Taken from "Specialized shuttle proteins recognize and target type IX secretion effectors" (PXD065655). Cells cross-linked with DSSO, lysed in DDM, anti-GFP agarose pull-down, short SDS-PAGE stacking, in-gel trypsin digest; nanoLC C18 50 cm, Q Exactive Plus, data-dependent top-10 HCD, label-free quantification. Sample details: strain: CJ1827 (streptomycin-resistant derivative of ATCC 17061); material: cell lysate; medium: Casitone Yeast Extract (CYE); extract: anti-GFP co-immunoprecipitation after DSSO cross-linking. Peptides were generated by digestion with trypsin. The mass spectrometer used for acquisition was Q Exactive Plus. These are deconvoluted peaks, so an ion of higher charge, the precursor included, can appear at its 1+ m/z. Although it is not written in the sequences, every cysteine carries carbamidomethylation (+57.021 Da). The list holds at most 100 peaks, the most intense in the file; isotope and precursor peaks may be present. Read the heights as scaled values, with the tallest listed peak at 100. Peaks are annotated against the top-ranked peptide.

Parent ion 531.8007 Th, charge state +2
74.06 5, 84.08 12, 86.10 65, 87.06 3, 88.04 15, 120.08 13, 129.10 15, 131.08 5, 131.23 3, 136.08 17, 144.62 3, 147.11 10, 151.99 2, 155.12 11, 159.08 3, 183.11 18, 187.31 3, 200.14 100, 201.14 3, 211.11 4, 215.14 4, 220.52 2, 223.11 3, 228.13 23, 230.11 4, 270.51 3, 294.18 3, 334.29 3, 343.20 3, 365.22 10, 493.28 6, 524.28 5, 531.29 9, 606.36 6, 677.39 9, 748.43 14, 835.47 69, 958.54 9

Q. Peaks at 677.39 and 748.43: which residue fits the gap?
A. With a residue mass of 71.04, alanine (A) matches the gap of 71.04.

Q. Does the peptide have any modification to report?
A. Nope.

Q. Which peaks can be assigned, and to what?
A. 147.11 y1 | 294.18 y2 | 365.22 y3 | 493.28 y4 | 606.36 y5 | 677.39 y6 | 748.43 y7 | 835.47 y8 | 228.13 b2 | 129.10 y1-H2O | 211.11 b2-NH3 | 87.06 a1 | 200.14 a2 | 131.08 internal SA-CO | 159.08 internal SA | 230.11 internal SAA | 343.20 internal LSAA | 84.08 imm(K-NH3) | 86.10 imm(L/I) | 120.08 imm(F) | 201.14 a2 iso1

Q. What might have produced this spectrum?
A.
* NLSAAIQAFK | 0.99

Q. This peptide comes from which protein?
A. N-acetylmuramoyl-L-alanine amidase (SAMN05444388_102522, A0A1M5JGJ9), residues 263 to 272 (shared; other genes: 1).